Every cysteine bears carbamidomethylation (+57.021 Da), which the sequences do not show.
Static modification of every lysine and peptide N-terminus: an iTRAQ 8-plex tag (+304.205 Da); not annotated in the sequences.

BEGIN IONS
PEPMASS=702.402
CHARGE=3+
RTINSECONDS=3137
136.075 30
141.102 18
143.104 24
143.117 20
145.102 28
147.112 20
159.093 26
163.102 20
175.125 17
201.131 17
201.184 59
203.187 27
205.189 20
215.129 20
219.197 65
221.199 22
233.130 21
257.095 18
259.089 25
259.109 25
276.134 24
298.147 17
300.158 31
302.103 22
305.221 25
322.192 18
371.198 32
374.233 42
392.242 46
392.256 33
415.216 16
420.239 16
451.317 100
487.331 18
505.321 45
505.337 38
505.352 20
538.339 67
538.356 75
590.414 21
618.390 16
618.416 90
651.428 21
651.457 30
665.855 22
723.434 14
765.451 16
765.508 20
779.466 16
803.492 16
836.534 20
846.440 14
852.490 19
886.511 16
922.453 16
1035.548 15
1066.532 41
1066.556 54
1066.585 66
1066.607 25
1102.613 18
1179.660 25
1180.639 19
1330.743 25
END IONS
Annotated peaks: b1 = 392.242, y1 = 451.317, b2 = 505.321, y2 = 538.356, a3 = 590.414, b3 = 618.416, y3 = 651.428, b5 = 836.534, b7 = 1066.585, b8 = 1179.660
Shortlist:
#1 SIIFADDLFQLSK: 99%
Modified residues: only the fixed ones
Monoisotopic mass: 2104.2030 Da
Matched intensity: 27%
Stretches of unproven order: F4-A5, F9-Q10

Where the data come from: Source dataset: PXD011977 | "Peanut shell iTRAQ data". The sample is from Arachis hypogaea. The sample: run type: fraction series; material: shell; extract: high-pH reversed-phase peptide fraction; itraq channels: mixed treatment conditions. The proteins were cleaved with trypsin. Instrument: TripleTOF 5600.